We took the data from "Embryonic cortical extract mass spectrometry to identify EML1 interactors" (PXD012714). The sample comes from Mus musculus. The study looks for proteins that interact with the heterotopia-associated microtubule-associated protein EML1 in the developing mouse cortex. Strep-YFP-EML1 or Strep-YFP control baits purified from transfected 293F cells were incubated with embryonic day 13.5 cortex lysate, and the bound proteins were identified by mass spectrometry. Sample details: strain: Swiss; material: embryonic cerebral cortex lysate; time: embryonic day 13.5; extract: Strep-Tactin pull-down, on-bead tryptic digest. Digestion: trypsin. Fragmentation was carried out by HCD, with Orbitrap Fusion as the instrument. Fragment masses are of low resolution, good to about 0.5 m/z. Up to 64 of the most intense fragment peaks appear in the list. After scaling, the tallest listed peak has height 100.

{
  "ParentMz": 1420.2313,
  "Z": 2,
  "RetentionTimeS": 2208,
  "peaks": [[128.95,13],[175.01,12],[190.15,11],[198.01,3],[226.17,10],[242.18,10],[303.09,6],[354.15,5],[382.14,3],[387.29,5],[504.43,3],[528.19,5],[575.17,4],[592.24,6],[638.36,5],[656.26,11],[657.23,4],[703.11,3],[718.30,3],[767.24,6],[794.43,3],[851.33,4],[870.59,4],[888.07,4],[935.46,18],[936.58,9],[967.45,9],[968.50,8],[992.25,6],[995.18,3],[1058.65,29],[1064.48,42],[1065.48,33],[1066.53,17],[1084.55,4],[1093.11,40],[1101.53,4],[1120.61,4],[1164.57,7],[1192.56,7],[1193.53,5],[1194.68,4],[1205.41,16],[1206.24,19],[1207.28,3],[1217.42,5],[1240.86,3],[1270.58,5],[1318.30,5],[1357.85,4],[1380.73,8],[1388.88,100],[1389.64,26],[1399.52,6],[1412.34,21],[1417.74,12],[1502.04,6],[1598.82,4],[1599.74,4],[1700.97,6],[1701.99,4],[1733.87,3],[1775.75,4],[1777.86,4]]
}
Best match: (ac)-M(ox)LKPQPPQQTSQPQQPPPTQQAVAR
ID confidence: 0.99
Mods: acetylation on the N-terminus and oxidation on M1
Matched intensity: 29%
Bonds covered: 12 of 24
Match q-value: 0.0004
From protein: Ataxin-2-like protein (Atxn2l, Q7TQH0)
Protein positions: 1-25
Precursor neutral mass: 2838.448 Da
Peak identities:
1064.48: y10
1065.48: y10 13C
1205.41: y22++
1417.74: y13
175.01: y1
190.15: b1
656.26: b5
967.45: y9
1192.56: y11
303.09: b2
1193.53: y11 13C
528.19: b4
638.36: b5-H2O
870.59: y8
1775.75: b15
657.23: b5 13C
1733.87: y16